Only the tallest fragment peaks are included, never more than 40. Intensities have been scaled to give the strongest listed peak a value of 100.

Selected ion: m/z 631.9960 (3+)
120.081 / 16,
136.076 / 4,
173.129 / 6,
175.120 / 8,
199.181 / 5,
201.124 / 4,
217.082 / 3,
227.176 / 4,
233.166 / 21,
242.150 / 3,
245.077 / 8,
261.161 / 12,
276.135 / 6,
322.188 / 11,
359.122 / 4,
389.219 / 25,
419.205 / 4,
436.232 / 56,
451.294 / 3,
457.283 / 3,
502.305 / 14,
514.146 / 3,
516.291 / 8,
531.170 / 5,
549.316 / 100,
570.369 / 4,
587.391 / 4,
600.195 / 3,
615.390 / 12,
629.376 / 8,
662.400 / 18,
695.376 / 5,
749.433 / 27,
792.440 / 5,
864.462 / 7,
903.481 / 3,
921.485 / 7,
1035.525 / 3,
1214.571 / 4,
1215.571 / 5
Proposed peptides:
1. LFQLLDENGDSLINFR, probability 0.99
PTMs: none
Precursor error: +1.6 ppm
Matched intensity: 88%
Protein's organism: Homo sapiens
Neutral mass: 1892.966 Da
Stretches of unproven order: L1-F2, D6-E7
Marked peaks:
  120.081 F immonium
  173.129 internal SL-CO
  175.120 y1
  199.181 internal LL-CO
  201.124 internal SL
  217.082 internal DE-CO
  227.176 internal LL
  233.166 a2
  242.150 internal QL
  245.077 internal DE
  261.161 b2
  276.135 internal FQ
  322.188 y2
  359.122 internal DEN
  389.219 b3
  419.205 y3-NH3
  436.232 y3
  502.305 b4
  549.316 y4
  587.391 a5
  615.390 b5
  662.400 y5
  749.433 y6
  864.462 y7
  921.485 y8
  1035.525 y9
  1214.571 b11-H2O
  1215.571 b11-H2O M+1

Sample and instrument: The analysed material came from Homo sapiens. Proteins were proteolysed with trypsin. Note that fragmentation was by HCD.